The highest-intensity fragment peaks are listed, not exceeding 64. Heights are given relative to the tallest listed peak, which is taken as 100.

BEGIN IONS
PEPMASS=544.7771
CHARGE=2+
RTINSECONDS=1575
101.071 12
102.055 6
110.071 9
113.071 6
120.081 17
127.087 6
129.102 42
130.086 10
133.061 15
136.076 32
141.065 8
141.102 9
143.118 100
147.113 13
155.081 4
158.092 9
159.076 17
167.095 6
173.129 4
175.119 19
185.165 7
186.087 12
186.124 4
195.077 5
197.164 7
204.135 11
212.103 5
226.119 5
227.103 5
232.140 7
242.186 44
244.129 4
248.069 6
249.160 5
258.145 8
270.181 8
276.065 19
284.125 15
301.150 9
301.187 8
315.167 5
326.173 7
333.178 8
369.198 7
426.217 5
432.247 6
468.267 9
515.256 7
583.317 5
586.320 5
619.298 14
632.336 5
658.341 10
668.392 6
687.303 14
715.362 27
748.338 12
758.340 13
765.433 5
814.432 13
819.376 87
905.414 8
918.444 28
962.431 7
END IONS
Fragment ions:
- imm E, 102.055
- a1, 143.118
- y1-NH3, 158.092
- y1, 175.119
- a2, 242.186
- b2, 270.181
- y5, 619.298
- y6, 748.338
- y7, 819.376
- y8, 918.444
Potential peptides: {"(+57.02)-IVAEC(+57.02)NAVR": 0.80, "none of these": 0.20}

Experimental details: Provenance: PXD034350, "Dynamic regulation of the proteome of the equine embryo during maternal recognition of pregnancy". Sample species: Equus caballus. Recorded for this sample: material: embryo (conceptus). The enzyme used for digestion was trypsin. Instrument: Q Exactive HF (fragmentation by HCD).